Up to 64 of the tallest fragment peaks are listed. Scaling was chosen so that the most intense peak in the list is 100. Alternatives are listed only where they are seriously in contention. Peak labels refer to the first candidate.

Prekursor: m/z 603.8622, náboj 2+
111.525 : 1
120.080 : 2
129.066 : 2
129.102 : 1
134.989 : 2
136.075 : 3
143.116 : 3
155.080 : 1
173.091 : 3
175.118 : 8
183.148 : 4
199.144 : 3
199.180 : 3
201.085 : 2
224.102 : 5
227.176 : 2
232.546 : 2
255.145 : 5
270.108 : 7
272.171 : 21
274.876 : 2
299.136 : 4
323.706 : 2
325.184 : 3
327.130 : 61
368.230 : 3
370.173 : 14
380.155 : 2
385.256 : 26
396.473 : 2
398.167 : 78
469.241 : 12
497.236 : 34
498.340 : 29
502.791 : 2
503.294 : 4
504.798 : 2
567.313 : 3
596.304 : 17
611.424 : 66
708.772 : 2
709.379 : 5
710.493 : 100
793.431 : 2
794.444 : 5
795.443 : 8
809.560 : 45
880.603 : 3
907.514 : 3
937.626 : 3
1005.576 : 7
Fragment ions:
int(AG) 129.066
y1 175.118
int(VV) 199.144
int(II-28) 199.180
int(II) 227.176
y2-17 255.145
b3 270.108
y2 272.171
a4 299.136
b4 327.130
y3-17 368.230
a5 370.173
b5-18 380.155
y3 385.256
b5 398.167
a6 469.241
b6 497.236
y4 498.340
b7 596.304
y5 611.424
y6 710.493
y7 809.560
y8 880.603
y9 937.626
Interpretation: [-17.0265]-QSAGAVVIILPR (prob. 0.99)
Chemical formula: C55H95N15O15 | Calculated mass: 1205.7132 Da | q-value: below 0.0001 | Species: Homo sapiens | Order not fixed by the main ion series: Q1-A3

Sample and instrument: Sample from Homo sapiens. Conditions of this sample: material: retinal pigment epithelium, organelle-enriched fraction; clinical group: no AMD (Minnesota Grading System stage 1). Cleavage enzyme: trypsin. Analysis was carried out on Orbitrap Fusion Lumos.